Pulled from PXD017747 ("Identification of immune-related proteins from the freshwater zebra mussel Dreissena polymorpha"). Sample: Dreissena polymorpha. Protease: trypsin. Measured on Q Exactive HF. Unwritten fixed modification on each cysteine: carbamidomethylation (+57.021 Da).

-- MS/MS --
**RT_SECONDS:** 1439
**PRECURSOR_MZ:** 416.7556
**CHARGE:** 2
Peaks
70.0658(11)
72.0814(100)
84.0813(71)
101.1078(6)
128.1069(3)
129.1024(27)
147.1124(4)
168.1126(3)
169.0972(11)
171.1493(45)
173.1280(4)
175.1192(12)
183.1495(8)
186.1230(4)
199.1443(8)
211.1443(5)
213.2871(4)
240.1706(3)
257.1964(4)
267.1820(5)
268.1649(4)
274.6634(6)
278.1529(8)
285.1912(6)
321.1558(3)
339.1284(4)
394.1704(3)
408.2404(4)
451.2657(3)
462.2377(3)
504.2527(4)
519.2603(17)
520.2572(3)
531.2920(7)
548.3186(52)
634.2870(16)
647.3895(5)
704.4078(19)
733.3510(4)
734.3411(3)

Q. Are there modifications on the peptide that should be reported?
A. None to report.

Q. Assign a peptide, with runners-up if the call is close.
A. KGVPLYR
Assignment confidence: 99%

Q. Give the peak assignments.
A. 70.0658 immonium P, 72.0814 immonium V, 84.0813 immonium K-NH3, 101.1078 a1, 168.1126 b2-H2O, 169.0972 b2-NH3, 175.1192 y1, 183.1495 int PL-CO, 186.1230 b2, 211.1443 int PL, 257.1964 a3, 267.1820 b3-H2O, 268.1649 b3-NH3, 274.6634 y4²⁺, 285.1912 b3, 321.1558 y2-NH3, 408.2404 parent-NH3²⁺, 451.2657 y3, 531.2920 y4-NH3, 548.3186 y4, 647.3895 y5, 704.4078 y6
Probable second peptide in the scan: VVDGPSMK/2 at m/z 416.72, with 147.1124 y1, 199.1443 b2, 278.1529 y2, 462.2377 y4, 519.2603 y5, 634.2870 y6, 733.3510 y7